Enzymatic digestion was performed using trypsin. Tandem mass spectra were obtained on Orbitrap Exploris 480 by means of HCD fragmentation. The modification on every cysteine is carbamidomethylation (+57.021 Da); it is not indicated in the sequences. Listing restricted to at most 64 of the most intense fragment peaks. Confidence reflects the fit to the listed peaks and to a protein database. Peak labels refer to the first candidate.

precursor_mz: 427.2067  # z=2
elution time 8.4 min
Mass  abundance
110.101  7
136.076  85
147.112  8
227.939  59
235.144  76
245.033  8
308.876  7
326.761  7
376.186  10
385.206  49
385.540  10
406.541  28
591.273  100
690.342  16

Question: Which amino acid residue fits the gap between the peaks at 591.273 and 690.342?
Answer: The peaks are 99.069 apart, matching valine (V) with residue mass 99.068.

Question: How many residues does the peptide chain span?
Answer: A total of 8 residues.

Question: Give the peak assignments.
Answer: 136.076 (imm Y), 147.112 (y1), 235.144 (a2), 376.186 (y3), 591.273 (y6), 690.342 (y7)

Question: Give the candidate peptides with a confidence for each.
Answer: YVGGTNDK (prob. 98%)

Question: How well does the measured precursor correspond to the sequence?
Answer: The calculated value is m/z 427.2061, and the resulting error is +1.3 ppm.